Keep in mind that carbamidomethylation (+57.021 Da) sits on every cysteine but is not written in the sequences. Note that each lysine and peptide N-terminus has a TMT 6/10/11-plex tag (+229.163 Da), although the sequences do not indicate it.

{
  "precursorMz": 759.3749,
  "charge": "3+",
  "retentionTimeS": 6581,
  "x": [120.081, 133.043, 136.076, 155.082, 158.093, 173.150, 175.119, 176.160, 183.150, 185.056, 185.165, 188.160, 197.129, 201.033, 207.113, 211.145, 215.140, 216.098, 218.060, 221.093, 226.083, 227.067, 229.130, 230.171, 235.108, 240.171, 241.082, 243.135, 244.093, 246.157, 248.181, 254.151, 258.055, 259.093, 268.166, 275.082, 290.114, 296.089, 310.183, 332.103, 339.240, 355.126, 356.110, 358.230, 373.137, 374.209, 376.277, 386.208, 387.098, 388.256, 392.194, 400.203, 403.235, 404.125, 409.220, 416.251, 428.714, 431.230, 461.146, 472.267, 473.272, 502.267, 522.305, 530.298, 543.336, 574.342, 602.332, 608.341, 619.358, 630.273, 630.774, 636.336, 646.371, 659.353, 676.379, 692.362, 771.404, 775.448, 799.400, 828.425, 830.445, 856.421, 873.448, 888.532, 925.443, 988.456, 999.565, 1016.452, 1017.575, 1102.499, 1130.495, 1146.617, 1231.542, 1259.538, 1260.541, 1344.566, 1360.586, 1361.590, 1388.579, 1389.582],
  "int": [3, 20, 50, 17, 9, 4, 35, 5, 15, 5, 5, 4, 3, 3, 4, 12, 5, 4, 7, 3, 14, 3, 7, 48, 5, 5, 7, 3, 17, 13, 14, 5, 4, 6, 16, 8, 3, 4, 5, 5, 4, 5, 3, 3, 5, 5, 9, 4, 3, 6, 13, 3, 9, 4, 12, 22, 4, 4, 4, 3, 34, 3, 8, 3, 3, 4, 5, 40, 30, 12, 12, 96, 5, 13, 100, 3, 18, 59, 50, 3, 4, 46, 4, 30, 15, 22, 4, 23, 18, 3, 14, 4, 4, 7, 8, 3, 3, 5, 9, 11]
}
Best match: WGYYGCNEELVGPLYAR
Reliability: 99%
Alternative assignments: n/a
Mods: only the fixed ones
Precursor mass error: +4.1 ppm
Explained intensity: 85%
Cleavages seen: 16 of 16
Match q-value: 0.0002
Protein: Contactin-associated protein 1 (Cntnap1, O54991)
Taxon: Mus musculus
Specificity: one end was not made by the enzyme
Peak labels: y6 = 676.379; b3 = 636.336; y7 = 775.448; immonium Y = 136.076; b4 = 799.400; tag ion = 230.171; b5 = 856.421; a3 = 608.341; y1 = 175.119; b2 = 473.272; y5 = 619.358; y8 = 888.532; b6 = 1016.452; b1 = 416.251; a6 = 988.456; immonium C(cam) = 133.043; a4 = 771.404; y9 = 1017.575; GP internal = 155.082; NE internal = 244.093; GPL internal = 268.166; PL-CO internal = 183.150; NE-H2O internal = 226.083; b7 = 1130.495; y2 = 246.157; y3-NH3 = 392.194; y6-NH3 = 659.353; y3 = 409.220; PL internal = 211.145; b9 isotope = 1389.582; y1-NH3 = 158.093; b9 = 1388.579; CN internal = 275.082; b8 isotope = 1260.541; y4 = 522.305; y2-NH3 = 229.130; b8 = 1259.538; EE-H2O internal = 241.082; GC internal = 218.060; EE internal = 259.093; a1 = 388.256; YA internal = 235.108; NEE internal = 373.137; PLY internal = 374.209; y5 2+ = 310.183; EL-CO internal = 215.140; y5-NH3 = 602.332; GCN internal = 332.103; NEE-H2O internal = 355.126; VGP internal = 254.151; NE-CO internal = 216.098; GPLY internal = 431.230; YA-CO internal = 207.113; CNE internal = 404.125; a8 = 1231.542; y9-H2O = 999.565; y10 = 1146.617; GCNE internal = 461.146; a7 = 1102.499; a5 = 828.425; GY internal = 221.093; EL internal = 243.135; a9 = 1360.586

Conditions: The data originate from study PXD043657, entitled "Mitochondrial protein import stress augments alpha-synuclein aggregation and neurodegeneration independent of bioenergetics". Sample from Mus musculus. The enzyme used for digestion was trypsin. The spectra were recorded on Orbitrap Fusion Lumos.